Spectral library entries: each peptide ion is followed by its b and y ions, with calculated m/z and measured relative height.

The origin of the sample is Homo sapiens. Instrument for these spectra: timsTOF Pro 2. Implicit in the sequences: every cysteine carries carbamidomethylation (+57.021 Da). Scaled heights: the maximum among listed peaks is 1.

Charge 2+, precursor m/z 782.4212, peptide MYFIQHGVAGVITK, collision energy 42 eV
442.1795:1.000(b3) 555.2635:0.307(b4) 588.3715:0.667(y6) 744.4614:0.431(y8) 820.3810:0.588(b6)
881.5203:0.392(y9) 1009.5789:0.222(y10) 1104.5295:0.288(b10) 1203.5979:0.320(b11)

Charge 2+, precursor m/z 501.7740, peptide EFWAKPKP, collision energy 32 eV
277.1183:0.729(b2) 341.2183:0.202(y3) 463.1976:0.535(b3) 469.3133:0.744(y4) 534.2347:1.000(b4)
540.3504:0.690(y5) 726.4297:0.845(y6) 759.3824:0.512(b6) 873.4981:0.186(y7) 887.4774:0.287(b7)

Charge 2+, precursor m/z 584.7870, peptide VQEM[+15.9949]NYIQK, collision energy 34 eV
275.1714:1.000(y2) 357.1768:0.812(b3) 388.2554:0.740(y3) 551.3188:0.719(y4) 618.2552:0.219(b5)
665.3617:0.490(y5) 781.3185:0.219(b6) 812.3971:0.771(y6) 941.4397:0.302(y7) 1069.4983:0.094(y8)

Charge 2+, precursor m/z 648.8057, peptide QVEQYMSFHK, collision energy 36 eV
284.1717:0.456(y2) 357.1768:0.505(b3) 431.2401:0.733(y3) 485.2354:0.703(b4) 518.2722:0.861(y4)
648.2988:0.614(b5) 649.3126:0.832(y5) 812.3760:1.000(y6) 866.3713:0.416(b7) 940.4346:0.257(y7)
1069.4772:0.891(y8) 1150.4987:0.376(b9) 1168.5455:0.990(y9)

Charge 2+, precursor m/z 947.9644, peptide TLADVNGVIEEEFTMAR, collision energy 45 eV
246.1561:0.447(y2) 286.1761:0.434(b3) 377.1966:0.717(y3) 401.2031:0.409(b4) 478.2442:0.459(y4)
500.2715:0.390(b5) 614.3144:0.308(b6) 625.3126:0.447(y5) 671.3359:1.000(b7) 754.3552:0.390(y6)
770.4043:0.214(b8) 883.3978:0.302(y7) 883.4883:0.591(b9) 1012.4404:0.572(y8) 1012.5309:0.371(b10)
1125.5245:0.465(y9) 1141.5735:0.415(b11) 1224.5929:0.214(y10) 1270.6161:0.208(b12) 1281.6144:0.396(y11)
1395.6573:0.245(y12) 1494.7257:0.302(y13) 1518.7322:0.082(b14) 1609.7527:0.120(y14) 1649.7727:0.271(b15)
1680.7898:0.057(y15)

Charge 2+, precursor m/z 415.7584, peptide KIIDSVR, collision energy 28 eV
242.1863:0.258(b2) 274.1874:0.246(y2) 361.2194:0.272(y3) 470.2973:0.220(b4) 476.2463:0.496(y4)
589.3304:1.000(y5) 702.4145:0.526(y6)

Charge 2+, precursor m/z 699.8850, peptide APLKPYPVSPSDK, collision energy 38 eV
349.1718:0.310(y3) 410.2762:0.434(b4) 446.2245:0.655(y4) 533.2566:0.531(y5) 632.3250:0.708(y6)
729.3777:1.000(y7) 866.5134:0.434(b8) 953.5455:0.434(b9) 989.4938:0.602(y9) 1117.5887:0.416(y10)
1137.6302:0.389(b11) 1230.6729:0.575(y11)

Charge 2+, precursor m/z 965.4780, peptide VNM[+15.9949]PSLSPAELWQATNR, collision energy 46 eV
361.1540:0.605(b3) 461.2467:1.000(y4) 589.3052:0.778(y5) 745.3549:0.778(b7) 775.3846:0.988(y6)
913.4448:0.580(b9) 1185.6011:0.333(y10) 1272.6332:0.123(y11) 1569.8020:0.679(y14)

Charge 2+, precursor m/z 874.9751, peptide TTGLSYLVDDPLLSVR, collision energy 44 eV
260.1241:0.454(b3) 361.2194:0.368(y3) 373.2082:0.645(b4) 460.2402:0.368(b5) 474.3035:0.342(y4)
623.3035:0.408(b6) 684.4403:0.710(y6) 736.3876:0.737(b7) 799.4672:0.329(y7) 835.4560:0.460(b8)
914.4942:0.585(y8) 1013.5626:1.000(y9) 1065.5099:0.401(b10) 1126.6466:0.447(y10) 1162.5626:0.243(b11)
1289.7100:0.072(y11) 1376.7421:0.138(y12) 1546.8475:0.270(y14)

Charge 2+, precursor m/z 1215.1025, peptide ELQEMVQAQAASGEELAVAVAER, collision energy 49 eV
375.1987:1.000(y3) 474.2671:0.569(y4) 500.2351:0.804(b4) 545.3042:0.755(y5) 631.2756:0.559(b5)
644.3726:0.412(y6) 715.4097:0.647(y7) 730.3440:0.343(b6) 828.4938:0.814(y8) 858.4026:0.441(b7)
929.4397:0.588(b8) 957.5364:0.676(y9) 1057.4983:0.373(b9) 1128.5354:0.147(b10) 1143.6005:0.569(y11)
1199.5725:0.931(b11) 1230.6324:0.529(y12) 1301.6696:0.431(y13) 1372.7067:0.500(y14) 1472.6686:0.441(b14)
1500.7653:0.490(y15) 1571.8024:0.804(y16)

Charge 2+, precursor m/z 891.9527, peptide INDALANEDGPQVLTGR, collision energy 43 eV
232.1404:0.739(y2) 333.1881:0.515(y3) 343.1612:0.594(b3) 414.1983:0.580(b4) 446.2722:0.587(y4)
527.2824:0.522(b5) 545.3406:0.587(y5) 598.3195:0.080(b6) 673.3992:0.362(y6) 712.3624:0.239(b7)
770.4519:0.384(y7) 827.4734:0.312(y8) 841.4050:0.543(b8) 942.5003:1.000(y9) 956.4319:0.609(b9)
1013.4534:0.435(b10) 1071.5430:0.312(y10) 1110.5062:0.471(b11) 1185.5858:0.304(y11) 1238.5648:0.370(b12)
1256.6229:0.420(y12) 1337.6332:0.333(b13) 1369.7070:0.304(y13) 1440.7441:0.290(y14) 1450.7173:0.065(b14)

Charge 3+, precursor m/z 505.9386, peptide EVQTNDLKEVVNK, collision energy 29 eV
261.1557:0.319(y2) 415.2607:1.000(y7++) 459.2926:0.181(y4) 472.7742:0.345(y8++) 529.7957:0.606(y9++)
580.3195:0.403(y10++) 588.3351:0.296(y5) 644.3488:0.522(y11++) 693.8830:0.420(y12++) 716.4301:0.381(y6)
800.3785:0.040(b7) 829.5142:0.221(y7) 928.4734:0.133(b8) 944.5411:0.208(y8) 1057.5160:0.257(b9)
1058.5841:0.221(y9) 1156.5845:0.221(b10) 1159.6317:0.049(y10)